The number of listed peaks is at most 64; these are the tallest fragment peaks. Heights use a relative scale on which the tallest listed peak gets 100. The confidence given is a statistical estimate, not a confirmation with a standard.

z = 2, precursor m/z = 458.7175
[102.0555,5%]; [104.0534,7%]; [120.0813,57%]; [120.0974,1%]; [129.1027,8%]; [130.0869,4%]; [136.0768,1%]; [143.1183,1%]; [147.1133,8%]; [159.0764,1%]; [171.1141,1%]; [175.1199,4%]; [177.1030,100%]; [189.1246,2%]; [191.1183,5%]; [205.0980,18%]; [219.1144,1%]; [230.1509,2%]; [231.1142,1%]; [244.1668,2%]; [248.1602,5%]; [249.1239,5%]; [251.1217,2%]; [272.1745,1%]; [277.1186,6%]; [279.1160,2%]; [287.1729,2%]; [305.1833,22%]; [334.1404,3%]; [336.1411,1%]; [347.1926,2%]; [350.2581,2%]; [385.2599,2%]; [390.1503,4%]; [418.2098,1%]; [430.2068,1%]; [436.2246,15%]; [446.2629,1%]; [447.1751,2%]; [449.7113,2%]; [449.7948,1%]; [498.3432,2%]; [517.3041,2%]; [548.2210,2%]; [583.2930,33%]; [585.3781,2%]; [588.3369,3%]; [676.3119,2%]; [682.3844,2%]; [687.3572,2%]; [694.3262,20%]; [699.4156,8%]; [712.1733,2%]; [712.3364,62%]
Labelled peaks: y1 147.1133, y2 248.1602, y3 305.1833, y4 436.2246, y5 583.2930, y6 712.3364, y7++ 430.2068, b2 205.0980, b3 334.1404, y1-H2O 129.1027, y1-NH3 130.0869, y2-H2O 230.1509, y3-H2O 287.1729, y4-H2O 418.2098, y6-H2O 694.3262, a2 177.1030, parent-H2O++ 449.7113, internal GT 159.0764, internal FE-CO 249.1239, internal FM-CO 251.1217, internal FE 277.1186, internal FM 279.1160, internal FMG 336.1411, Imm-E 102.0555, Imm-M 104.0534, Imm-F 120.0813
Possible sequences:
- GFEFMGTK | firm, 99%
Mods: none; Monoisotopic mass: 915.4160 Da; Error: +4.8 ppm; Matched intensity: 87%; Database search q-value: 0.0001
Looks chimeric with: AFNSLLPR [z=2] - y1 175.1199, b2 219.1144, y2 272.1745, y3 385.2599, y4 498.3432, y5 585.3781, y6 699.4156

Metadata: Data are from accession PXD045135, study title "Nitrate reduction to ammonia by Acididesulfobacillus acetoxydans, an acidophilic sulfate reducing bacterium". Source species: Acididesulfobacillus acetoxydans. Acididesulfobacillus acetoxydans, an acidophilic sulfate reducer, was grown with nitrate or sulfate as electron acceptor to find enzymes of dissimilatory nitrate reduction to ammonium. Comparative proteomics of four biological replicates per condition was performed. Experimental condition: strain: DSM 29876; material: cells; medium: anoxic basal medium with glycerol and yeast extract; time: mid-exponential phase; treatment: nitrate as electron acceptor (20 mM nitrate). The peptides come from proteins digested with trypsin. Data were collected with HCD fragmentation on Orbitrap Exploris 480.